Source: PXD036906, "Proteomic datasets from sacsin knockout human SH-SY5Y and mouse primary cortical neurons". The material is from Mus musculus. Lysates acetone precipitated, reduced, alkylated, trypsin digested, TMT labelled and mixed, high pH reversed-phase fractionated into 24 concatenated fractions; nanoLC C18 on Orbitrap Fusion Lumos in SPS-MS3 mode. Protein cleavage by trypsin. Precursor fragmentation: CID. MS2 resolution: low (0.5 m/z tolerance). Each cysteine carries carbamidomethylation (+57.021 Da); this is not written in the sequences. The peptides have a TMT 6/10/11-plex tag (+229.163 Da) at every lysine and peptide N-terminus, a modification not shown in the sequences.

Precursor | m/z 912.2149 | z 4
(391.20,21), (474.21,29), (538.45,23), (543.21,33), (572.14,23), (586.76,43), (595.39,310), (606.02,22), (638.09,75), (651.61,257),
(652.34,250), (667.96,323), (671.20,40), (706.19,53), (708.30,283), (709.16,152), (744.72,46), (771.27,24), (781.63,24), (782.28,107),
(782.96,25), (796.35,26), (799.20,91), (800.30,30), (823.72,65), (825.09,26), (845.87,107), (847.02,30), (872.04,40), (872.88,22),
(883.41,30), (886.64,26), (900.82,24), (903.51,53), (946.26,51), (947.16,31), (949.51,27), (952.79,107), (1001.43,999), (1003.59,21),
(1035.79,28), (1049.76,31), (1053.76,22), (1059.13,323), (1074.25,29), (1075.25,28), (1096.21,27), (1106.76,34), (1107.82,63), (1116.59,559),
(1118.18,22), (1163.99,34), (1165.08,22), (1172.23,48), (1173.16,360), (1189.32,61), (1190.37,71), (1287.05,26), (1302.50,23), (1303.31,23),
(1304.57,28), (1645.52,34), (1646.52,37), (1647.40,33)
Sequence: ALEQQFQDILDDPSPACPLEEHLAALTAAPR
Assignment confidence: strong
Mods: only the fixed ones; Molecular formula: C157[13C]4H254N41[15N]O52S; Calculated mass: 3644.8348 Da; Precursor mass error: -1.2 ppm; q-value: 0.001; Source protein: Palmitoyl thioesterase CPT1C (Cpt1c, Q8BGD5); Residues: 356-386; Observed mass: 3644.830 Da; Order not shown by the fragments: A1-E3, S14-H22, L23-R31
Ions assigned:
(391.20,21) none, (474.21,29) none, (538.45,23) none, (543.21,33) b3, (572.14,23) none, (586.76,43) none, (595.39,310) b8++, (606.02,22) none, (638.09,75) none, (651.61,257) b9++,
(652.34,250) none, (667.96,323) y19+++, (671.20,40) b4, (706.19,53) none, (708.30,283) b10++, (709.16,152) none, (744.72,46) none, (771.27,24) none, (781.63,24) none, (782.28,107) b5-NH3 or y22+++,
(782.96,25) none, (796.35,26) none, (799.20,91) b5, (800.30,30) b5 iso1, (823.72,65) none, (825.09,26) none, (845.87,107) none, (847.02,30) none, (872.04,40) none, (872.88,22) none,
(883.41,30) y9, (886.64,26) none, (900.82,24) none, (903.51,53) none, (946.26,51) b6, (947.16,31) b6 iso1, (949.51,27) none, (952.79,107) y18++, (1001.43,999) y19++, (1003.59,21) none,
(1035.79,28) none, (1049.76,31) none, (1053.76,22) none, (1059.13,323) none, (1074.25,29) b7, (1075.25,28) none, (1096.21,27) none, (1106.76,34) none, (1107.82,63) none, (1116.59,559) none,
(1118.18,22) none, (1163.99,34) none, (1165.08,22) none, (1172.23,48) none, (1173.16,360) none, (1189.32,61) b8, (1190.37,71) none, (1287.05,26) none, (1302.50,23) b9, (1303.31,23) b9 iso1,
(1304.57,28) none, (1645.52,34) b12, (1646.52,37) b12 iso1, (1647.40,33) none